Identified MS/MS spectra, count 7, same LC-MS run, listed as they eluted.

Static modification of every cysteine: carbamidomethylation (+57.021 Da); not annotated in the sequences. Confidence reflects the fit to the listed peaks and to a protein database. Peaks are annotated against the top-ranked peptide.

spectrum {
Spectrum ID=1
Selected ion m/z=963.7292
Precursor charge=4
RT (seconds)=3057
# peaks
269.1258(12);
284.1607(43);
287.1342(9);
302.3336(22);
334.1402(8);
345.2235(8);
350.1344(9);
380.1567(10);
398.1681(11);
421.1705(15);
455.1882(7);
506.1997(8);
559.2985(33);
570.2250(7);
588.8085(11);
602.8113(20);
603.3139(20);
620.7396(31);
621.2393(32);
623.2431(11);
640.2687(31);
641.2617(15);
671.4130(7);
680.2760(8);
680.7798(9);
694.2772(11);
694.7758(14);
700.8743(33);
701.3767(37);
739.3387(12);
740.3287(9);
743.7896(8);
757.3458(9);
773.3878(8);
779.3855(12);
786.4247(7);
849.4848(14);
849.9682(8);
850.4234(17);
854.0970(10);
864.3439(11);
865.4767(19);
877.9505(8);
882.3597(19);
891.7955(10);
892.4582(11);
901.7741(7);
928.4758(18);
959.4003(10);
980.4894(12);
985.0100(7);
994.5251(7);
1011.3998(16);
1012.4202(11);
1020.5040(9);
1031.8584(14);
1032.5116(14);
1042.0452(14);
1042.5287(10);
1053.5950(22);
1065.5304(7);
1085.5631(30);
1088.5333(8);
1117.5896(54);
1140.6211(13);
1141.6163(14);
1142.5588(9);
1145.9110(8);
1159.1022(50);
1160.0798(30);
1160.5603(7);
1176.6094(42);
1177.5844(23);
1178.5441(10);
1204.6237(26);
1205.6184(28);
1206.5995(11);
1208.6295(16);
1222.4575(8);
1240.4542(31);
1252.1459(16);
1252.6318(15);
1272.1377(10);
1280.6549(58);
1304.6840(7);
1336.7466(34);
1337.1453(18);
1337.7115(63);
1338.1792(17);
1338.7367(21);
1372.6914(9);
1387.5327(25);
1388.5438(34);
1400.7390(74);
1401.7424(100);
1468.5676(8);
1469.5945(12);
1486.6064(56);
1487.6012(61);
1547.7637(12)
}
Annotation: 865.4767 [y9]; 980.4894 [y10]; 1176.6094 [y12]; 588.8085 [y12(2+)]; 1304.6840 [y13]; 877.9505 [y18(2+)]; 928.4758 [y19(2+)]; 985.0100 [y20(2+)]; 1042.0452 [y21(2+)]; 1085.5631 [y22(2+)]; 1159.1022 [y23(2+)]; 1208.6295 [y24(2+)]; 1252.1459 [y25(2+)]; 1280.6549 [y26(2+)]; 854.0970 [y26(3+)]; 891.7955 [y27(3+)]; 1372.6914 [y28(2+)]; 1031.8584 [y31(3+)]; 757.3458 [b8]; 959.4003 [b10]; 1272.1377 [y26-NH3(2+)]; 398.1681 [b4-H2O]; 455.1882 [b5-H2O]; 570.2250 [b6-NH3]; 640.2687 [b7-H2O]; 641.2617 [b7-NH3]; 739.3387 [b8-H2O]; 740.3287 [b8-NH3]; 269.1258 [int GTQ-H2O]; 287.1342 [int GTQ]; 334.1402 [int DFA]; 350.1344 [int SDF]; 421.1705 [int SDFA]
Interpretation: EGTQGNAVSDFALGSVFSNLTGHQAGKPVDATASTSSLK isolated at M+2
Reliability: fairly confident, 90%
Other contenders: nothing close
Residues the ladder does not order: E1-V8, S9-D10, G22-G26, P28-V29, A31-K39

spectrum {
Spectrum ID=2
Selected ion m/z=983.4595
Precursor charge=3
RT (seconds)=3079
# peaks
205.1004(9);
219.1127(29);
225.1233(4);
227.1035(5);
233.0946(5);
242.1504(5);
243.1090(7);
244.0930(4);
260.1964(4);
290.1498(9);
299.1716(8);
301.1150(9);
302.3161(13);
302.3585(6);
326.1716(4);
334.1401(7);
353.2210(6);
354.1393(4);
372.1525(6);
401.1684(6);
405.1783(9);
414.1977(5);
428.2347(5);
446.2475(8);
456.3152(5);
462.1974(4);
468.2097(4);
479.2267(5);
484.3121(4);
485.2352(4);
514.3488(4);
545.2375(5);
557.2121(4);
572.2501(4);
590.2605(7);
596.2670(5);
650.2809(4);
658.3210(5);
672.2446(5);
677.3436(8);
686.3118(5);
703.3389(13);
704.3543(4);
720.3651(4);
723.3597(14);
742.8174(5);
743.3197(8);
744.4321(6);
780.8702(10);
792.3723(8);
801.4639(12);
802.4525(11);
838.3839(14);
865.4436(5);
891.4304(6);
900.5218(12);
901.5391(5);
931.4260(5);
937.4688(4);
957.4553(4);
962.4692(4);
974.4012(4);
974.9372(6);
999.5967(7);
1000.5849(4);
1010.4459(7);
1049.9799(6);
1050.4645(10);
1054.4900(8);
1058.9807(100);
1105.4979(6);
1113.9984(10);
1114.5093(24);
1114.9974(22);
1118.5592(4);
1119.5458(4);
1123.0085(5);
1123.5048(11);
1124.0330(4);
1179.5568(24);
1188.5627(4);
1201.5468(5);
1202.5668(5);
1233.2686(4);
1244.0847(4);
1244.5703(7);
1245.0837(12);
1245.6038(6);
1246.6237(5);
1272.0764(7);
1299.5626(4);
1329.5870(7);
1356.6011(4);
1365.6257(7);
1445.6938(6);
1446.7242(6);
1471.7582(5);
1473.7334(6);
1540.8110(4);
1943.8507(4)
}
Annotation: 446.2475 [y3]; 1445.6938 [y11]; 723.3597 [y11(2+)]; 780.8702 [y12(2+)]; 838.3839 [y13(2+)]; 931.4260 [y15(2+)]; 974.9372 [y16(2+)]; 1010.4459 [y17(2+)]; 1058.9807 [y18(2+)]; 1123.0085 [y19(2+)]; 1179.5568 [y20(2+)]; 1272.0764 [y22(2+)]; 219.1127 [b2]; 290.1498 [b3]; 405.1783 [b4]; 462.1974 [b5]; 590.2605 [b6]; 703.3389 [b7]; 1329.5870 [b24(2+)]; 428.2347 [y3-H2O]; 1118.5592 [y9-NH3]; 1049.9799 [y18-H2O(2+)]; 1050.4645 [y18-NH3(2+)]; 1113.9984 [y19-H2O(2+)]; 1114.5093 [y19-NH3(2+)]; 1356.6011 [y24-NH3(2+)]; 572.2501 [b6-H2O]; 686.3118 [b7-NH3]; 242.1504 [int QL]; 244.0930 [int ADG]; 299.1716 [int GQL]; 301.1150 [int DGQ]; 334.1401 [int FAD]; 372.1525 [int ADGQ]; 414.1977 [int DGQL]; 1123.5048 [y19(2+) isotope]
Interpretation: AFADGQLQPASADDDYFYNLLADRDR isolated at M+1
Reliability: confident, 99%
Other contenders: nothing close
Residues the ladder does not order: A1-F2, A12-D13, Y16-D23, D25-R26

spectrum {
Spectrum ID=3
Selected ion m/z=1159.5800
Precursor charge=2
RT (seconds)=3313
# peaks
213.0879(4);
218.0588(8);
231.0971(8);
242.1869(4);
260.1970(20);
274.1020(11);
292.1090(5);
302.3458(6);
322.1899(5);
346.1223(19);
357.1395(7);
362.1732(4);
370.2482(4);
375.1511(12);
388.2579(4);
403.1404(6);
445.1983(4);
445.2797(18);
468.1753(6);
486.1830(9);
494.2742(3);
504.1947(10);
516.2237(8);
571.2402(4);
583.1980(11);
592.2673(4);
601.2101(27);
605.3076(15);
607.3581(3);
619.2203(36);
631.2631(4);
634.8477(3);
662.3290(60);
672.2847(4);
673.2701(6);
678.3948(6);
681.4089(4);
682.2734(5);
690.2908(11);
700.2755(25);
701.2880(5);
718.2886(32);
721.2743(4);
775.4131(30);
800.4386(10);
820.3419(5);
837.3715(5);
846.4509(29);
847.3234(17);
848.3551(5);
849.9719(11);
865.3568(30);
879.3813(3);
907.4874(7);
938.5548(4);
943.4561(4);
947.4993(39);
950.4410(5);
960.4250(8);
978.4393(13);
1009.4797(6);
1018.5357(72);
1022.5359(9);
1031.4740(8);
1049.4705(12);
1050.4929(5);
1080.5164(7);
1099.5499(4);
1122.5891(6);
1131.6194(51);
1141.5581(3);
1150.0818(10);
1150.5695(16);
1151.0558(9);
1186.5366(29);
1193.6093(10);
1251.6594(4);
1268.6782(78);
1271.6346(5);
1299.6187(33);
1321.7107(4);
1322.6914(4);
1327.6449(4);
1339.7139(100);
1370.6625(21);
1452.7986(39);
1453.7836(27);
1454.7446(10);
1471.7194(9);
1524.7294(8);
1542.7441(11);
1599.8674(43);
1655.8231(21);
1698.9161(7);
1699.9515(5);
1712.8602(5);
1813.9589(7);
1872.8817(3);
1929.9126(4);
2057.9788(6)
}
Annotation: 260.1970 [y2]; 388.2579 [y3]; 445.2797 [y4]; 605.3076 [y5]; 662.3290 [y6]; 775.4131 [y7]; 846.4509 [y8]; 947.4993 [y9]; 1018.5357 [y10]; 1131.6194 [y11]; 1268.6782 [y12]; 634.8477 [y12(2+)]; 1339.7139 [y13]; 1452.7986 [y14]; 1599.8674 [y15]; 800.4386 [y15(2+)]; 849.9719 [y16(2+)]; 1813.9589 [y17]; 907.4874 [y17(2+)]; 1022.5359 [y19(2+)]; 274.1020 [b3]; 375.1511 [b4]; 504.1947 [b5]; 619.2203 [b6]; 718.2886 [b7]; 865.3568 [b8]; 978.4393 [b9]; 1049.4705 [b10]; 1186.5366 [b11]; 1299.6187 [b12]; 1370.6625 [b13]; 1471.7194 [b14]; 1542.7441 [b15]; 1655.8231 [b16]; 1712.8602 [b17]; 1872.8817 [b18]; 1929.9126 [b19]; 242.1869 [y2-H2O]; 370.2482 [y3-H2O]; 1251.6594 [y12-NH3]; 1321.7107 [y13-H2O]; 1322.6914 [y13-NH3]; 357.1395 [b4-H2O]; 486.1830 [b5-H2O]; 601.2101 [b6-H2O]; 700.2755 [b7-H2O]; 960.4250 [b9-H2O]; 1031.4740 [b10-H2O]; 1524.7294 [b15-H2O]; 690.2908 [a7]; 950.4410 [a9]; 1271.6346 [a12]; 1150.0818 [parent-H2O(2+)]; 1150.5695 [parent-NH3(2+)]; 213.0879 [int ET-H2O]; 218.0588 [int GC]; 231.0971 [int ET]; 322.1899 [int IAH]; 346.1223 [int TED]; 362.1732 [int DVF]; 403.1404 [int GCGQ]
Interpretation: SGETEDVFIAHLATALGCGQIK isolated at M+1
Reliability: confident, 99%
Other contenders: nothing close
Residues the ladder does not order: S1-E3, I21-K22

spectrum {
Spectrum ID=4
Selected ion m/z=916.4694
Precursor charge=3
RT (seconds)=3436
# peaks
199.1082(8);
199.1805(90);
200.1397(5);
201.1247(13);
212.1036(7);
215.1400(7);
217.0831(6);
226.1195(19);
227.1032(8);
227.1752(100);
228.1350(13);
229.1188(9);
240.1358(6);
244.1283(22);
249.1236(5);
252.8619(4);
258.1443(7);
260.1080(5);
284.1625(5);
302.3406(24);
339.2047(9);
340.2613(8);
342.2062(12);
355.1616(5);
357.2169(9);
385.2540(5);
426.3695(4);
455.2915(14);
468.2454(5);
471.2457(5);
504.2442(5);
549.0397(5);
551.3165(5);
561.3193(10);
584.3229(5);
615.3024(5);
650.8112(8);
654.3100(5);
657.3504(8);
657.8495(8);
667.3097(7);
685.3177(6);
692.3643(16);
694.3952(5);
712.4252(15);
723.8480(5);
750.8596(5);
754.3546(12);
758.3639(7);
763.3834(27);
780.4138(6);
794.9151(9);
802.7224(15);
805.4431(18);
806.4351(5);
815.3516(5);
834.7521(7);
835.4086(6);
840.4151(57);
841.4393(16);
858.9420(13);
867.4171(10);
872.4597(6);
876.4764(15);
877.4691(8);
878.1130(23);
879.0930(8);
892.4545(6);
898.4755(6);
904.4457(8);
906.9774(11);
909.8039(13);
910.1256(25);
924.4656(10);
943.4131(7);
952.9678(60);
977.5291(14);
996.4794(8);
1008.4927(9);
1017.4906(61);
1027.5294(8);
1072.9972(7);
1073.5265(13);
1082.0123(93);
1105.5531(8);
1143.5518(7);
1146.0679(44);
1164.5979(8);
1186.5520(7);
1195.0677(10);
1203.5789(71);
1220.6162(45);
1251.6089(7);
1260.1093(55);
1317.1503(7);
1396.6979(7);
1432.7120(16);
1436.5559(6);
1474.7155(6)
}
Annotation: 561.3193 [y5]; 692.3643 [y6]; 805.4431 [y7]; 876.4764 [y8]; 977.5291 [y9]; 1220.6162 [y11]; 1432.7120 [y13]; 794.9151 [y14(2+)]; 858.9420 [y15(2+)]; 924.4656 [y16(2+)]; 952.9678 [y17(2+)]; 1017.4906 [y18(2+)]; 1082.0123 [y19(2+)]; 1146.0679 [y20(2+)]; 1203.5789 [y21(2+)]; 802.7224 [y21(3+)]; 1260.1093 [y22(2+)]; 840.4151 [y22(3+)]; 878.1130 [y23(3+)]; 227.1752 [b2]; 340.2613 [b3]; 455.2915 [b4]; 712.4252 [b6]; 898.4755 [b8]; 657.3504 [b11(2+)]; 763.3834 [b13(2+)]; 1027.5294 [b18(2+)]; 1008.4927 [y18-H2O(2+)]; 1072.9972 [y19-H2O(2+)]; 1195.0677 [y21-NH3(2+)]; 1251.6089 [y22-NH3(2+)]; 199.1805 [a2]; 909.8039 [parent-H2O(3+)]; 910.1256 [parent-NH3(3+)]; 201.1247 [int LD-CO]; 229.1188 [int LD]; 240.1358 [int KE-H2O]; 244.1283 [int DK]; 258.1443 [int KE]; 260.1080 [int MQ]; 342.2062 [int LLD]; 357.2169 [int LDK]; 657.8495 [b11(2+) isotope]
Interpretation: LLLDKEEGMQRPDGWTALMMAALR isolated at M+2
Reliability: confident, 99%
Other contenders: nothing close
Residues the ladder does not order: P12-D13, G14-W15, M20-R24

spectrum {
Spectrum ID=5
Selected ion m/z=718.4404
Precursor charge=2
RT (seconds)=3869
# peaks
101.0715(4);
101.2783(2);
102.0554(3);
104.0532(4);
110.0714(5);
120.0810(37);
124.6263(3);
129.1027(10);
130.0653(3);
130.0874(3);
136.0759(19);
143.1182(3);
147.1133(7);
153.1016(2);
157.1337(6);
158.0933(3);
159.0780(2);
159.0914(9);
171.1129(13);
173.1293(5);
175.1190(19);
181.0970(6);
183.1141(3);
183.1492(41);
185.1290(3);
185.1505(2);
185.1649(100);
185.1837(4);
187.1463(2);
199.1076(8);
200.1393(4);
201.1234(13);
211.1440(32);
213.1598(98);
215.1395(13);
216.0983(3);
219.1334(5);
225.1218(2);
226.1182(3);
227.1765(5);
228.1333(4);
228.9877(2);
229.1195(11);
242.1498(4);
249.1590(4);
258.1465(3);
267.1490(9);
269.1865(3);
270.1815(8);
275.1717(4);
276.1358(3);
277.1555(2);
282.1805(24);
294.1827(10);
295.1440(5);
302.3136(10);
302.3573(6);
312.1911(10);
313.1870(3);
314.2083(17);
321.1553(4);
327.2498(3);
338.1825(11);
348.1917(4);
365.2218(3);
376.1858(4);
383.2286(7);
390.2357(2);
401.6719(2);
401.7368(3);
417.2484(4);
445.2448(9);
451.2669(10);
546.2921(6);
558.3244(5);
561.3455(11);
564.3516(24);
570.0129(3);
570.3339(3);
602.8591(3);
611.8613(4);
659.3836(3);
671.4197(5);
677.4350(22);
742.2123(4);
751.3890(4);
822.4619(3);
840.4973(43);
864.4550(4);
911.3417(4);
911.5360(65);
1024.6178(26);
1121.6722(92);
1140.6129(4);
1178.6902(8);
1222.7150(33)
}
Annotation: 175.1190 [y1]; 338.1825 [y2]; 451.2669 [y3]; 564.3516 [y4]; 677.4350 [y5]; 840.4973 [y6]; 911.5360 [y7]; 1024.6178 [y8]; 1121.6722 [y9]; 561.3455 [y9(2+)]; 1222.7150 [y10]; 611.8613 [y10(2+)]; 213.1598 [b2]; 314.2083 [b3]; 158.0933 [y1-NH3]; 321.1553 [y2-NH3]; 602.8591 [y10-H2O(2+)]; 185.1649 [a2]; 157.1337 [int LA-CO]; 171.1129 [int TP-CO]; 181.0970 [int TP-H2O]; 183.1492 [int PL-CO]; 185.1290 [int LA]; 187.1463 [int IT-CO]; 199.1076 [int TP]; 211.1440 [int PL]; 215.1395 [int IT]; 227.1765 [int IL]; 249.1590 [int YI-CO]; 277.1555 [int YI]; 282.1805 [int PLA]; 294.1827 [int ITP-H2O]; 312.1911 [int ITP]; 348.1917 [int LAY]; 383.2286 [int TPLA]; 390.2357 [int YIL]; 445.2448 [int PLAY]; 136.0759 [imm. Y]
Interpretation: VITPLAYILLYR isolated at M+1
Reliability: confident, 99%
Other contenders: nothing close
Protein: Ubiquitin carboxyl-terminal hydrolase (QR46_4224, A0A132NPB2)
Residues the ladder does not order: V1-I2

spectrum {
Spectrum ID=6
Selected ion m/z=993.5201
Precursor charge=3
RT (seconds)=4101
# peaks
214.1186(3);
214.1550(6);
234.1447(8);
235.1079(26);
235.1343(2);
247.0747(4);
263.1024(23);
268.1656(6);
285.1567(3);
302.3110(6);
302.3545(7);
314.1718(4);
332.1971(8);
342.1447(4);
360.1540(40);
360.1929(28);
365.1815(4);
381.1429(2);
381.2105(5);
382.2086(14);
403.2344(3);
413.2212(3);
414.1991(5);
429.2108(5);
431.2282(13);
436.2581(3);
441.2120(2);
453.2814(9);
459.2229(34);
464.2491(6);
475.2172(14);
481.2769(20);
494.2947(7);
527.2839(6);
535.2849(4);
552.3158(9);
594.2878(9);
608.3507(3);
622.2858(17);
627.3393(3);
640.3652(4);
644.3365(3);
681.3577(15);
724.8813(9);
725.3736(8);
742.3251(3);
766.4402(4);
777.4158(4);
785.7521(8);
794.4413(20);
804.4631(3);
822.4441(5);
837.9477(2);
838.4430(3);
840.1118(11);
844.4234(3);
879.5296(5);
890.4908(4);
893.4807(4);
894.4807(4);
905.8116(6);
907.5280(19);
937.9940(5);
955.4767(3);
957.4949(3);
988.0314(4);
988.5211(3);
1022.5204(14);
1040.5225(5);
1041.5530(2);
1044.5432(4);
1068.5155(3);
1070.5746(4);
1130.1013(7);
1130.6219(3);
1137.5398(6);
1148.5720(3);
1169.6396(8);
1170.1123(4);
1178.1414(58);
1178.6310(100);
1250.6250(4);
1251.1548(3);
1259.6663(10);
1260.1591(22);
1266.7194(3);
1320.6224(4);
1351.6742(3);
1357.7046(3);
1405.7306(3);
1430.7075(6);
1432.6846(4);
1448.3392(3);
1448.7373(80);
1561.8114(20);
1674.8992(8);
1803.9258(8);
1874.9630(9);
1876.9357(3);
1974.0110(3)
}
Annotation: 234.1447 [y2]; 381.2105 [y3]; 494.2947 [y4]; 822.4441 [y7]; 893.4807 [y8]; 1022.5204 [y9]; 1137.5398 [y10]; 1250.6250 [y11]; 1351.6742 [y12]; 1448.7373 [y13]; 724.8813 [y13(2+)]; 1561.8114 [y14]; 1674.8992 [y15]; 837.9477 [y15(2+)]; 1803.9258 [y16]; 1874.9630 [y17]; 937.9940 [y17(2+)]; 1044.5432 [y19(2+)]; 1178.1414 [y22(2+)]; 1259.6663 [y23(2+)]; 1357.7046 [y25(2+)]; 263.1024 [b2]; 360.1540 [b3]; 459.2229 [b4]; 622.2858 [b5]; 1430.7075 [y13-H2O]; 1169.6396 [y22-NH3(2+)]; 1251.1548 [y23-NH3(2+)]; 342.1447 [b3-H2O]; 441.2120 [b4-H2O]; 235.1079 [a2]; 431.2282 [a4]; 594.2878 [a5]; 214.1186 [int NV]; 268.1656 [int PGI]; 285.1567 [int GIN]; 314.1718 [int AEL]; 360.1929 [int PVY]; 382.2086 [int PGIN]; 414.1991 [int NVAE]; 481.2769 [int PGINV]; 552.3158 [int PGINVA]; 838.4430 [y15(2+) isotope]; 894.4807 [y8 isotope]; 1260.1591 [y23(2+) isotope]
Interpretation: DFPVYPGINVAELLPTLDEAGRDLFSK isolated at M+2
Reliability: confident, 98%
Other contenders: nothing close
Protein: cyclin-dependent kinase (QR46_1334, A0A132NX73)
Residues the ladder does not order: D1-F2, P6-I8, N9-V10, G21-D23, S26-K27

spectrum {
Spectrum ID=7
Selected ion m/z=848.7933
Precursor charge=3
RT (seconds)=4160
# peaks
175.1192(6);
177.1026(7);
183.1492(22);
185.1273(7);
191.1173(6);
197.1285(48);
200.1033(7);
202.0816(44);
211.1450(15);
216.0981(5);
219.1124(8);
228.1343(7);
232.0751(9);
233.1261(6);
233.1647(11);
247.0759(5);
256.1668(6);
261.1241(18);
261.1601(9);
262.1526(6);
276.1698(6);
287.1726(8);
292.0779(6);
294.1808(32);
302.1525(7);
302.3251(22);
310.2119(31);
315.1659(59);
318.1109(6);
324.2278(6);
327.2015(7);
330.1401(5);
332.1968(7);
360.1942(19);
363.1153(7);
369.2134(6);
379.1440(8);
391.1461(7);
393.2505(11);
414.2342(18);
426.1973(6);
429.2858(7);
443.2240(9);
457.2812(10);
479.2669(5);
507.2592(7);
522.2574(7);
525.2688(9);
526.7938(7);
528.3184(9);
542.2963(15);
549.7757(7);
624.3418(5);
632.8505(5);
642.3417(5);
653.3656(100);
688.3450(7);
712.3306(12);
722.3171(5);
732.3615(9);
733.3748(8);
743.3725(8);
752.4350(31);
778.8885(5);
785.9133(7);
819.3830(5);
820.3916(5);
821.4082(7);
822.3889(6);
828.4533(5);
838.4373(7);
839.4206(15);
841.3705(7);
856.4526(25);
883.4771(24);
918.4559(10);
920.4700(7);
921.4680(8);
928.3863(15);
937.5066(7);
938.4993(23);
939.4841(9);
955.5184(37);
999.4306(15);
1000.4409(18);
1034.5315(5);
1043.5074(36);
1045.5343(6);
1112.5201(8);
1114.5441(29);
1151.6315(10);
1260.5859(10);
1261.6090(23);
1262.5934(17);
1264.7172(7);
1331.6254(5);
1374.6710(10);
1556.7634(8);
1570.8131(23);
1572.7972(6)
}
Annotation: 294.1808 [y2]; 393.2505 [y3]; 197.1285 [y3(2+)]; 653.3656 [y5]; 752.4350 [y6]; 883.4771 [y7]; 1043.5074 [y8]; 522.2574 [y8(2+)]; 1114.5441 [y9]; 1261.6090 [y10]; 202.0816 [b2]; 315.1659 [b3]; 414.2342 [b4]; 542.2963 [b5]; 743.3725 [b7]; 856.4526 [b8]; 955.5184 [b9]; 276.1698 [y2-H2O]; 525.2688 [b5-NH3]; 838.4373 [b8-H2O]; 839.4206 [b8-NH3]; 937.5066 [b9-H2O]; 938.4993 [b9-NH3]; 287.1726 [a3]; 828.4533 [a8]; 191.1173 [int FA-CO]; 216.0981 [int QS]; 219.1124 [int FA]; 228.1343 [int NL]; 232.0751 [int AC]; 233.1647 [int LF-CO]; 261.1241 [int PY]; 261.1601 [int LF]; 292.0779 [int CM]; 327.2015 [int NLV]; 330.1401 [int QSN]; 332.1968 [int LFA]; 360.1942 [int VPY]; 363.1153 [int ACM]; 379.1440 [int FAC]; 391.1461 [int CMV]; 443.2240 [int QSNL]; 507.2592 [int PYVF]
Interpretation: SNLVQSNLVP[+15.9949]VLFACMVPYVFK isolated at M+3
Reliability: fairly confident, 90%
Other contenders: nothing close
Residues the ladder does not order: S1-N2, S6-N7, P10-L12, P18-Y19, F21-K22

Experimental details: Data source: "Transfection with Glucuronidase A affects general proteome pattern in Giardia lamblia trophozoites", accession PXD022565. organism=Giardia duodenalis assemblage B. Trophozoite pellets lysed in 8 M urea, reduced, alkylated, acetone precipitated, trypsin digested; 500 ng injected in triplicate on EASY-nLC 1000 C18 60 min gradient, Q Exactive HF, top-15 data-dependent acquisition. Protein cleavage by trypsin. Data were collected with HCD fragmentation on Q Exactive HF.